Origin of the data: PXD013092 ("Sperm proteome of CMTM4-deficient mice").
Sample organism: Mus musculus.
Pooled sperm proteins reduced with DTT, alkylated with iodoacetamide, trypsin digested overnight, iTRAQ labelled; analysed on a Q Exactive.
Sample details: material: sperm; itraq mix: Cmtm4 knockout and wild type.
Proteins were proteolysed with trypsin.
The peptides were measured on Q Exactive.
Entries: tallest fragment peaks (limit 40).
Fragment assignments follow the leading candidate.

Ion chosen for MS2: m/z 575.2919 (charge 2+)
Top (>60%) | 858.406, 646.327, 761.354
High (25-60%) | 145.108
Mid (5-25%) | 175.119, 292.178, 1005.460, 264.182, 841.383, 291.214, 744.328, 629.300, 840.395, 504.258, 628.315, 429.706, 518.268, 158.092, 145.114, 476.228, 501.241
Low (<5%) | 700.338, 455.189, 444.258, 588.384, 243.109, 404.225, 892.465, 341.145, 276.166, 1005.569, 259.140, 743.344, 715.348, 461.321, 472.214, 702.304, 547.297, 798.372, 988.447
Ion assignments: 145.108: tag ion, 158.092: y1-NH3, 175.119: y1, 243.109: int(QN), 259.140: y2-NH3, 264.182: a1, 276.166: y2, 292.178: b1, 341.145: int(PN(deam)Q), 404.225: y3, 429.706: y7 2+, 455.189: int(PN(deam)QN), 472.214: int(QNQT), 501.241: y4-NH3, 504.258: b3, 518.268: y4, 628.315: y5-H2O, 629.300: y5-NH3, 646.327: y5, 743.344: y6-H2O, 744.328: y6-NH3, 761.354: y6, 840.395: y7-H2O, 841.383: y7-NH3, 858.406: y7
Best match: (itraq4)-FPN(deam)QNQTR
Confidence in the match: almost certain
Chemical formula: C46[13C]3H76N15[15N]O16; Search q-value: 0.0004; Protein match: Cytochrome c oxidase subunit 6B2 (Cox6b2, Q80ZN9); Taxon: Mus musculus; Measured neutral mass: 1148.569 Da